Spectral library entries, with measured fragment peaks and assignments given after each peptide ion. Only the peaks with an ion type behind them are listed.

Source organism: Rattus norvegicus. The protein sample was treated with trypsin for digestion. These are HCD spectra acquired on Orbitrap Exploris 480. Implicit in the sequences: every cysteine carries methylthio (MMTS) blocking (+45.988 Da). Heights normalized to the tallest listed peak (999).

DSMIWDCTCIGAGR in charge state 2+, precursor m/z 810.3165
159.091 155 = imm W
175.119 123 = y1
203.066 64 = b2
232.141 62 = y2
306.113 63 = a3
316.096 418 = b3-H2O
334.107 316 = b3
360.195 103 = y4
447.190 110 = b4
622.284 69 = y6
723.334 67 = y7
872.319 241 = y8
987.350 486 = y9
1173.432 999 = y10
1286.523 143 = y11
Confidence: 99%